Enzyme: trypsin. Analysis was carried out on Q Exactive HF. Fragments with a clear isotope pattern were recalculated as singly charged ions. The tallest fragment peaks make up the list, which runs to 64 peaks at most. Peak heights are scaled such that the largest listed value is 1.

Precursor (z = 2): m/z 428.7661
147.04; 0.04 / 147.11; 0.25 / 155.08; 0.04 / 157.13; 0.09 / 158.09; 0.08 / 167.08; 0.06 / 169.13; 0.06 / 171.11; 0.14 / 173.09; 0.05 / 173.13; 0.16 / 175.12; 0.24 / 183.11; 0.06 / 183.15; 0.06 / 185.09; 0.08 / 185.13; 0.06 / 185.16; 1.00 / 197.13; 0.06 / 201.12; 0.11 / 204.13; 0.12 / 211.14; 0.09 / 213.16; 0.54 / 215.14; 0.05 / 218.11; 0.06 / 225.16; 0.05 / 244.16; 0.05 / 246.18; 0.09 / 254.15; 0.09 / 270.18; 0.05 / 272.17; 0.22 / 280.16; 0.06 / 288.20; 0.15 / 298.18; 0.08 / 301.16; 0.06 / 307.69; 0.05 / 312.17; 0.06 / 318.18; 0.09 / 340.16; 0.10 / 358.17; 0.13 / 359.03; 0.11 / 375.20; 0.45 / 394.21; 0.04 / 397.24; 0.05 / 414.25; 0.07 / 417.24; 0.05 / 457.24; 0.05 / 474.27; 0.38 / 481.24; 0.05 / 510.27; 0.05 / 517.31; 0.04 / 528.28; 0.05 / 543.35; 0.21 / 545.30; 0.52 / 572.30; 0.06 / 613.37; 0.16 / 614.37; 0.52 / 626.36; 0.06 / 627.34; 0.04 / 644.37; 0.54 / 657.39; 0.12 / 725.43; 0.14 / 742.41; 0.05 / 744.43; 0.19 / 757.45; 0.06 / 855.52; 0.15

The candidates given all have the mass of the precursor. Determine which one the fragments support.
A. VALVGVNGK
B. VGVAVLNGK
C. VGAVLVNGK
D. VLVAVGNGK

D, peptide VLVAVGNGK. b and y ions that find a matching peak: 7 for A, 4 for B, 5 for C and 9 for D.

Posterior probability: 99%
Peak labels: y1+ = 147.11, internal-VA = 171.11, a2+ = 185.16, y2+ = 204.13, b2+ = 213.16, internal-VAV = 270.18, y3+ = 318.18, y4-NH3+ = 358.17, y4+ = 375.20, y5-NH3+ = 457.24, y5+ = 474.27, y6-NH3+ = 528.28, y6+ = 545.30, y7-NH3+ = 627.34, y7+ = 644.37, y8+ = 757.45